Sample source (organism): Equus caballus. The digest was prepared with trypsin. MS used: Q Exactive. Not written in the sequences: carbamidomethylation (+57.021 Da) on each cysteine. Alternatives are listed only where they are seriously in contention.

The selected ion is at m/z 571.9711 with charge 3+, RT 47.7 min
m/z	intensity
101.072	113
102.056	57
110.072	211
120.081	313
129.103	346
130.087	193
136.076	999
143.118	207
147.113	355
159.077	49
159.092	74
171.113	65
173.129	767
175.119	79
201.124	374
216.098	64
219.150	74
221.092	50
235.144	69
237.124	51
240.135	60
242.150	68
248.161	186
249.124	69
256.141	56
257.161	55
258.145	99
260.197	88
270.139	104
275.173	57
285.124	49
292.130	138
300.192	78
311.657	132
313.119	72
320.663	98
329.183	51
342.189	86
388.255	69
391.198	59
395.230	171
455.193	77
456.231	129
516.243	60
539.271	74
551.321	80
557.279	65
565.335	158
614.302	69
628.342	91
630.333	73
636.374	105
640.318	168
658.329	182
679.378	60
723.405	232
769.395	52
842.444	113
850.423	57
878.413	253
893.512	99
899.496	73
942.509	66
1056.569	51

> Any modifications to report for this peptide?
No, none.

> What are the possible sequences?
RANNTTYGLSAGIFTK (very high)

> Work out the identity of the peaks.
y1 at 147.113, y2 at 248.161, y3 at 395.230, y5 at 565.335, y6 at 636.374, y7 at 723.405, y9 at 893.512, y10 at 1056.569, b3 at 342.189, b4 at 456.231, b5 at 557.279, b6 at 658.329, b8 at 878.413, y1-H2O at 129.103, y1-NH3 at 130.087, b5-H2O at 539.271, b5-H2O++ at 270.139, b6-H2O at 640.318, b6-H2O++ at 320.663, a6 at 630.333, a8 at 850.423, internal GL-CO at 143.118, internal SA at 159.077, internal GL at 171.113, internal LS-CO at 173.129, internal LS at 201.124, internal NT at 216.098, internal YG at 221.092, internal GLS-H2O at 240.135, internal AGI at 242.150, internal FT at 249.124, internal GLS at 258.145, internal GLSA at 329.183, Imm-F at 120.081, Imm-Y at 136.076

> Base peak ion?
The ion observed at m/z 136.076 is Imm-Y. It represents the immonium ion of tyrosine.